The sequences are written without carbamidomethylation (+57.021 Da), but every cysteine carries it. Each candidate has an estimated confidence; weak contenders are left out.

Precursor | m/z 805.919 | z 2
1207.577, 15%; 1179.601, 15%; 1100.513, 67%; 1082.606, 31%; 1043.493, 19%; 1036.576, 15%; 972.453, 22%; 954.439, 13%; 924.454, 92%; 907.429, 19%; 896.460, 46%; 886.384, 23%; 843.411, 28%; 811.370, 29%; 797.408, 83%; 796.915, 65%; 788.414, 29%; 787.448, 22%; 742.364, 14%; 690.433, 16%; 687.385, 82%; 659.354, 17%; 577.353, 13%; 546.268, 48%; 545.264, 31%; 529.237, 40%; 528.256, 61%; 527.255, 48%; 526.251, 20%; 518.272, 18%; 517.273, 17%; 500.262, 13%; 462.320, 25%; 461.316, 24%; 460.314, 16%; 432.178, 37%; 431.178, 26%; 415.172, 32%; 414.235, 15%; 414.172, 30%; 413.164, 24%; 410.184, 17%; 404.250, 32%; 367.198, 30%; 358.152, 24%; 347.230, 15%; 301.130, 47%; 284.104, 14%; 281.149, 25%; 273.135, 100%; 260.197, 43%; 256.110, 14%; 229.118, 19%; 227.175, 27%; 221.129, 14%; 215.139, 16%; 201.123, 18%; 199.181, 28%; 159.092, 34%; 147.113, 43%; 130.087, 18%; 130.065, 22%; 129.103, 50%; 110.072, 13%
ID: QERDPANLPWGSLK
P(correct): 0.99
Mods: none
Share of listed intensity explained: 38%
Cleavages seen: 7 of 13
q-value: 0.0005
Taxon: Saccharomyces cerevisiae
Neutral mass: 1609.823 Da
Residues the ladder does not order: Q1-D4, P5-N7, P9-W10
Explained peaks:
1207.577, 15% b10; 1179.601, 15% ?; 1100.513, 67% ?; 1082.606, 31% y10; 1043.493, 19% ?; 1036.576, 15% ?; 972.453, 22% ?; 954.439, 13% ?; 924.454, 92% b8; 907.429, 19% b8-NH3; 896.460, 46% a8; 886.384, 23% ?; 843.411, 28% ?; 811.370, 29% b7; 797.408, 83% precursor-NH3++; 796.915, 65% precursor-H2O++; 788.414, 29% ?; 787.448, 22% ?; 742.364, 14% ?; 690.433, 16% ?; 687.385, 82% y6; 659.354, 17% ?; 577.353, 13% ?; 546.268, 48% ?; 545.264, 31% ?; 529.237, 40% b4; 528.256, 61% ?; 527.255, 48% ?; 526.251, 20% ?; 518.272, 18% ?; 517.273, 17% ?; 500.262, 13% ?; 462.320, 25% ?; 461.316, 24% ?; 460.314, 16% ?; 432.178, 37% ?; 431.178, 26% ?; 415.172, 32% ?; 414.235, 15% ?; 414.172, 30% ?; 413.164, 24% ?; 410.184, 17% ?; 404.250, 32% y4; 367.198, 30% ?; 358.152, 24% ?; 347.230, 15% y3; 301.130, 47% ?; 284.104, 14% ?; 281.149, 25% ?; 273.135, 100% ?; 260.197, 43% y2; 256.110, 14% ?; 229.118, 19% ?; 227.175, 27% ?; 221.129, 14% ?; 215.139, 16% ?; 201.123, 18% ?; 199.181, 28% ?; 159.092, 34% imm(W); 147.113, 43% y1; 130.087, 18% y1-NH3; 130.065, 22% ?; 129.103, 50% y1-H2O; 110.072, 13% ?

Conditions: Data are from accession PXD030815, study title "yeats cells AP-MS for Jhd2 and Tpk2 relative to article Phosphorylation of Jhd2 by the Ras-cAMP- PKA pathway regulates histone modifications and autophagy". Sample from Saccharomyces cerevisiae. Protease: trypsin. MS2 spectra: HCD, acquired on Q Exactive HF.